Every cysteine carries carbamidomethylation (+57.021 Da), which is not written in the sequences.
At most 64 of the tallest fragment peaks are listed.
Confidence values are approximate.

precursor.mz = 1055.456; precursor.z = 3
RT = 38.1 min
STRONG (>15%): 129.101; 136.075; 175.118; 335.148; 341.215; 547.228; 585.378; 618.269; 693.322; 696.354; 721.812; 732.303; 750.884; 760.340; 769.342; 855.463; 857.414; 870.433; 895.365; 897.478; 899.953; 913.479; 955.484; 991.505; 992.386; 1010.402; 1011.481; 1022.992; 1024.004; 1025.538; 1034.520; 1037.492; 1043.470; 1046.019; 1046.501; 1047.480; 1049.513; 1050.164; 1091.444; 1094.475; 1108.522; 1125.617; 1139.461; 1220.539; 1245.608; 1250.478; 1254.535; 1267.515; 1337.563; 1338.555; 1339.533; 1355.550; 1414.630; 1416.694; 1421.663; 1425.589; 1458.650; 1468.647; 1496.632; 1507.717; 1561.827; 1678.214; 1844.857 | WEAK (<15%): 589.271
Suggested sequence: KLCADDECVYTISLASAQEDYNAPDCR
Confidence in the match: firm
Elemental formula: C130H202N36O50S3 | Intensity explained: 37% | Neutral mass: 3163.346 Da
Fragment ions:
y1 175.118
y2 335.148
y4 547.228
y5 618.269
y6 732.303
y7 895.365
y8 1010.402
y9 1139.461
y10 1267.515
y11 1338.555
y12 1425.589
y13 1496.632
b8 992.386
b9 1091.444
b10 1254.535
b11 1355.550
b12 1468.647
y10-NH3 1250.478
b11-H2O 1337.563
b13-H2O^2 769.342
imm(Y) 136.075

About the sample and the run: Sample conditions: run type: standard. The method of fragmentation was HCD. The peptides are synthetic standards.